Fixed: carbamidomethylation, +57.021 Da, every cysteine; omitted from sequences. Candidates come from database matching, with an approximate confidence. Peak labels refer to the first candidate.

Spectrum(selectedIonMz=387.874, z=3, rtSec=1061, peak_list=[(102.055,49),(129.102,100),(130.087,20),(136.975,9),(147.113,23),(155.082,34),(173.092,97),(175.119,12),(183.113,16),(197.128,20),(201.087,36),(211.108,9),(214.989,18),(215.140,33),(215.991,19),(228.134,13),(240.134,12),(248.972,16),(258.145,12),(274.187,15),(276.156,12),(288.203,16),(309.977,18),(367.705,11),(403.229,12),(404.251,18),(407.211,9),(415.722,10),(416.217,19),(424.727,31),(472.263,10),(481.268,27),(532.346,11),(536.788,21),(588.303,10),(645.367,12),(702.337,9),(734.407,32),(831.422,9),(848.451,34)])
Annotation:
- 147.113: y1 +K
- 276.156: y2 +E
- 404.251: y3 +K
- 532.346: y4 +K
- 734.407: y6 +SD
- 367.705: y6++
- 848.451: y7 +N
- 424.727: y7++
- 481.268: y8++ +L
- 201.087: b2 +AE
- 129.102: y1-H2O
- 130.087: y1-NH3
- 258.145: y2-H2O
- 831.422: y7-NH3
- 415.722: y7-H2O++
- 416.217: y7-NH3++
- 472.263: y8-H2O++
- 536.788: y9-H2O++
- 173.092: a2
- 228.134: internal LN
- 102.055: immonium E
Candidate: AELNSDKKEK - firm, 99%
PTMs: none
Elemental formula: C48H84N14O19
Monoisotopic mass: 1160.6037 Da
Source protein: AP-1 complex subunit beta-1 (AP1B1, Q10567)
Observed mass: 1160.600 Da
Order taken from the database: A1-E2, S5-D6

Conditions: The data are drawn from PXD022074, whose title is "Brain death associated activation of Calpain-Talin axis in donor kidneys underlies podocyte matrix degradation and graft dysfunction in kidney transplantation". The biological material was derived from Homo sapiens. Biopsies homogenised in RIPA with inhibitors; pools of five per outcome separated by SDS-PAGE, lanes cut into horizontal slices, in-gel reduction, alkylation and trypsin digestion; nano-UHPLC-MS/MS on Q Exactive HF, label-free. Sample conditions: run type: fraction series; material: kidney cortex biopsy, pooled; fraction: gel slice 07. Proteins were cut into peptides with trypsin. MS/MS acquired on Q Exactive HF.